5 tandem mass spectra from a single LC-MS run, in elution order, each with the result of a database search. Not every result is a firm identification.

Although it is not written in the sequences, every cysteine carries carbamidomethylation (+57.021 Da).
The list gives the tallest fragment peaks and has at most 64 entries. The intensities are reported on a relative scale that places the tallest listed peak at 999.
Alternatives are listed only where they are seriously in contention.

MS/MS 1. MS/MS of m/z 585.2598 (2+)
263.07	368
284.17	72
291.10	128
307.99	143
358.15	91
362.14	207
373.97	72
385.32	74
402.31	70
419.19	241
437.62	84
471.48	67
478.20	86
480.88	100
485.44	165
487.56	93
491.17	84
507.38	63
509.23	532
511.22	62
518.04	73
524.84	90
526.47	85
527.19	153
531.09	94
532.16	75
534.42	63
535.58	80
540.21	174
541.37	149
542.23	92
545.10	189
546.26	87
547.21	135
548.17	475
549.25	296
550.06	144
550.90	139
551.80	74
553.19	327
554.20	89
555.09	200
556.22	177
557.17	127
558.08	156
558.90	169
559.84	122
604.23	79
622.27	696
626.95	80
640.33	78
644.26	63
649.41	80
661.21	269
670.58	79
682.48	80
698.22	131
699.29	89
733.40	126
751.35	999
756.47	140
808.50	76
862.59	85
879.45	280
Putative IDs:
#1 (+27.99)-DFQELM(+15.99)NTK (85%)
#2 other (15%)
Mods: formylation on the N-terminus and oxidation on M6
Theoretical neutral mass: 1168.5070 Da
Share of listed intensity explained: 43%
Bond coverage: 5 of 8
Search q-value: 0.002
Protein match: Keratin, type II cytoskeletal 1 (Krt1, P04104)
Residues: 472-480
Species: Mus musculus
Fragment assignments: 362.14 is y3, 509.23 is y4, 622.27 is y5, 751.35 is y6, 879.45 is y7, 291.10 is b2, 419.19 is b3, 548.17 is b4, 661.21 is b5, 491.17 is y4-H2O, 604.23 is y5-H2O, 644.26 is b5-NH3, 263.07 is a2

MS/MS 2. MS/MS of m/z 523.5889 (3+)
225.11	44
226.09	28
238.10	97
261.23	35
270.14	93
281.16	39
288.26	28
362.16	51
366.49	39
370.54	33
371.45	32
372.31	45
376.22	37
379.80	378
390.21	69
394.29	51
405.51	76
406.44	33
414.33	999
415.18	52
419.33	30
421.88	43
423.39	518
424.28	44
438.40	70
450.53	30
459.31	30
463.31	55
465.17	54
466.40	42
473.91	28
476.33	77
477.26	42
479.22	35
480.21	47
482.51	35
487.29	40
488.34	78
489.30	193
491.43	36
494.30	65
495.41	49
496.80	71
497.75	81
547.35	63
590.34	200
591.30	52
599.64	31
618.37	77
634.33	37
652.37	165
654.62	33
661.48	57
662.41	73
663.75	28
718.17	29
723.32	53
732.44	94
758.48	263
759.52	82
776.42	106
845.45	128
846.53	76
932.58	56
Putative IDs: unassigned

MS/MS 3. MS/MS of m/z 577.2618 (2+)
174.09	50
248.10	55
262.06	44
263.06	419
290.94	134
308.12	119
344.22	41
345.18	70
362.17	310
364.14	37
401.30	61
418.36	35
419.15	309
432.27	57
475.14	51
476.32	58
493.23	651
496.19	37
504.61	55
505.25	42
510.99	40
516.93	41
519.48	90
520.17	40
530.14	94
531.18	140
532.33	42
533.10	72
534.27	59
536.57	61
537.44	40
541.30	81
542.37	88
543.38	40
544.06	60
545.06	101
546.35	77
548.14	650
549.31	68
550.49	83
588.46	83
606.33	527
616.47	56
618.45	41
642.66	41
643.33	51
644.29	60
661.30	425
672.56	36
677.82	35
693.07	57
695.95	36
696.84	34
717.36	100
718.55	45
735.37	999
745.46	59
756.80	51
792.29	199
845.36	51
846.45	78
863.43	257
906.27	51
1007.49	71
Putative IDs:
#1 (+27.99)-DFQELMNTK (90%)
Mods: formylation on the N-terminus
Theoretical neutral mass: 1152.5121 Da
Share of listed intensity explained: 75%
Bond coverage: 7 of 8
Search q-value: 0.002
Protein match: Keratin, type II cytoskeletal 1 (Krt1, P04104)
Residues: 472-480
Species: Mus musculus
Fragment assignments: 248.10 is y2, 362.17 is y3, 493.23 is y4, 606.33 is y5, 735.37 is y6, 863.43 is y7, 432.27 is y7^2, 290.94 is b2, 419.15 is b3, 548.14 is b4, 661.30 is b5, 792.29 is b6, 906.27 is b7, 1007.49 is b8, 344.22 is y3-H2O, 345.18 is y3-NH3, 475.14 is y4-H2O, 717.36 is y6-H2O, 845.36 is y7-H2O, 846.45 is y7-NH3, 530.14 is b4-H2O, 531.18 is b4-NH3, 643.33 is b5-H2O, 644.29 is b5-NH3, 263.06 is a2, 520.17 is a4, 532.33 is b4-NH3+i, 549.31 is b4+i, 718.55 is y6-H2O+i

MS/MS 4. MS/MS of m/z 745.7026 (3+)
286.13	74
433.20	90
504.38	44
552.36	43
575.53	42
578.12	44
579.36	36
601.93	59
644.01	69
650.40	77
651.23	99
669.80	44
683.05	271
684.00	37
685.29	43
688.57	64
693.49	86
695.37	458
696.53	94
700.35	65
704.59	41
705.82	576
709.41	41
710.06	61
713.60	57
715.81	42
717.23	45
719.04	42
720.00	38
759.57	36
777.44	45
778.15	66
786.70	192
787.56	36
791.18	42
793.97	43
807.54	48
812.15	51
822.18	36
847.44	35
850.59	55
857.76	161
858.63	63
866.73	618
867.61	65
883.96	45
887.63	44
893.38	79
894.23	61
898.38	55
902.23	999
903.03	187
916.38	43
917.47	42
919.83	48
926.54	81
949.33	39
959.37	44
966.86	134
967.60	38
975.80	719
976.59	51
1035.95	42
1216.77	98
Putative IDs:
#1 (+27.99)-GSLFACSVVHEGLHNHLTTK (65%)
#2 GS(+27.99)LFACSVVHEGLHNHLTTK (20%)
#3 other (15%)
The doubt is over which residue is modified.
Fragment assignments (first sequence): 575.53 is y10^2, 644.01 is y11^2, 786.70 is y14^2, 866.73 is y15^2, 902.23 is y16^2, 975.80 is y17^2, 286.13 is b3, 433.20 is b4, 504.38 is b5, 949.33 is b9, 887.63 is b16^2, 695.37 is y6-H2O, 693.49 is b13^2 or y12^2, 857.76 is y15-H2O^2 or y15-NH3^2, 966.86 is y17-H2O^2 or y17-NH3^2, 696.53 is y6-H2O+i

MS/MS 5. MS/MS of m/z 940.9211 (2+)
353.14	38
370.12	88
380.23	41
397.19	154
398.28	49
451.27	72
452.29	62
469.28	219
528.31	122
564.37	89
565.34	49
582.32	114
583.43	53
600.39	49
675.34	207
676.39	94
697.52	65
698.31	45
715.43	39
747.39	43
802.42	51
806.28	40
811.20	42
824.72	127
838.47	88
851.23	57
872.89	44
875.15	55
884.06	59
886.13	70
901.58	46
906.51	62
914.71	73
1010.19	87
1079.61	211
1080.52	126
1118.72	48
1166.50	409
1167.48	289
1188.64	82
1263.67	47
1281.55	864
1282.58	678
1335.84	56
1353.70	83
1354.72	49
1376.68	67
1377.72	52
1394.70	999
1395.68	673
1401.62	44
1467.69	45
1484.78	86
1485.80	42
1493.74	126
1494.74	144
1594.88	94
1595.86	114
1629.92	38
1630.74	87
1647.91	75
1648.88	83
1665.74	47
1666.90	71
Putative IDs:
#1 NTATVLDSD(-18.01)GSYFMYSK (45%)
#2 NTATVLDSDGS(-18.01)YFMYSK (35%)
#3 NTATVLDS(-18.01)DGSYFMYSK (5%)
#4 other (15%)
The doubt is over which residue is modified.
Fragment assignments (first sequence): 397.19 is y3, 528.31 is y4, 675.34 is y5, 838.47 is y6, 1079.61 is y9, 1166.50 is y10, 1281.55 is y11, 1394.70 is y12, 1493.74 is y13, 747.39 is y13^2, 1594.88 is y14, 1665.74 is y15, 884.06 is y16^2, 600.39 is b6, 715.43 is b7, 802.42 is b8, 1353.70 is b13, 1484.78 is b14, 380.23 is y3-NH3, 1263.67 is y11-H2O, 1376.68 is y12-H2O, 1648.88 is y15-NH3, 370.12 is b4-H2O, 469.28 is b5-H2O, 582.32 is b6-H2O, 697.52 is b7-H2O, 1188.64 is b12-H2O, 1467.69 is b14-NH3, 1630.74 is b15-NH3, 398.28 is y3+i, 676.39 is y5+i, 1080.52 is y9+i, 1167.48 is y10+i, 1282.58 is y11+i, 1354.72 is b13+i, 1395.68 is y12+i, 1485.80 is b14+i, 1494.74 is y13+i, 1595.86 is y14+i

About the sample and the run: Organisms in this study: Mus musculus and Rattus norvegicus. The sample: material: brain membrane fraction; treatment: control IgG affinity purification; method: Orbitrap Elite, CID top10. Proteins were proteolysed with trypsin. The fragments were produced by CID. MS2 resolution: low (0.5 m/z tolerance).